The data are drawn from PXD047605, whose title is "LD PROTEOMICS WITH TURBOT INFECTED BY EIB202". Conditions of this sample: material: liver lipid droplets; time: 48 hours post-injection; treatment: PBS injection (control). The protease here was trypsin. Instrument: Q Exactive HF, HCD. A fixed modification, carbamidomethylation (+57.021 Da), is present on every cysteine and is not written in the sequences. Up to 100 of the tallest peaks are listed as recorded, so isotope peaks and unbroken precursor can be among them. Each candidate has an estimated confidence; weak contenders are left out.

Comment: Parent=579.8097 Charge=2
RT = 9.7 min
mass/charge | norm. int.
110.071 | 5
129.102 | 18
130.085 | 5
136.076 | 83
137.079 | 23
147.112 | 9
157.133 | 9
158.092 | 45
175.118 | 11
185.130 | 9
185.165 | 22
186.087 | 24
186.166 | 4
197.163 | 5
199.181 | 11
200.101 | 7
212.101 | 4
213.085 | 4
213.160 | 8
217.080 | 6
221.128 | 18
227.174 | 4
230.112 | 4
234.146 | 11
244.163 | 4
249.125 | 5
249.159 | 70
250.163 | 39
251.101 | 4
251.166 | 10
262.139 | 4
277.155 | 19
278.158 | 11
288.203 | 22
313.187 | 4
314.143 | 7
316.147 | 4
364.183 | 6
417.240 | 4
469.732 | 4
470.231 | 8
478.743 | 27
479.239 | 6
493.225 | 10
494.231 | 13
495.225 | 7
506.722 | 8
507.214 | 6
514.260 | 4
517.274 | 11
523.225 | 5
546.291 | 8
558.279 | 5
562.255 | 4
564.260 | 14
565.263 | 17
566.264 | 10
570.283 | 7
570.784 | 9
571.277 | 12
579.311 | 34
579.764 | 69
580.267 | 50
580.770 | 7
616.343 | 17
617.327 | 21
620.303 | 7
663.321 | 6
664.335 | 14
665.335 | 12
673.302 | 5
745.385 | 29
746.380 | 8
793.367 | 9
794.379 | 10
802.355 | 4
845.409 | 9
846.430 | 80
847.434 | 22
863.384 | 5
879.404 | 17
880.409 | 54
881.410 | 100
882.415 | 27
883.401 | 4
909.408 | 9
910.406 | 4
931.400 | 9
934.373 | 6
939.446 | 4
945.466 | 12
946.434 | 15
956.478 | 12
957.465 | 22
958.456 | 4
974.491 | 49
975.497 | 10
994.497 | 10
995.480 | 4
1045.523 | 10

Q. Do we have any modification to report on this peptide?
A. No, none.

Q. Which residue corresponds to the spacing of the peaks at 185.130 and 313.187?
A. The distance between the peaks is 128.057, which fits the residue mass of glutamine (Q), 128.059.

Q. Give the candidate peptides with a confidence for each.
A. LAQTQAELER
ID confidence: firm, 99%
Could also be: n/a

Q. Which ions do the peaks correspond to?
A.
mz,ion
157.133,a2
158.092,y1-NH3
175.118,y1
185.130,b2
313.187,b3
364.183,y6-H2O++
417.240,y3
478.743,y8-H2O++
479.239,y8-NH3++
514.260,y9-H2O++
546.291,y4
617.327,y5
745.385,y6
846.430,y7
847.434,y7 iso1
956.478,y8-H2O
957.465,y8-NH3
974.491,y8
975.497,y8 iso1
1045.523,y9

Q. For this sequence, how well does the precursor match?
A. Theoretical m/z 579.8093; mass error +0.7 ppm.

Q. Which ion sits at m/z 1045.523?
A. m/z 1045.523, ion y9, the last 9 residues (AQTQAELER), charge 1+.

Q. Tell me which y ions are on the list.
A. y1, y3, y4, y5, y6, y7, y8 and y9.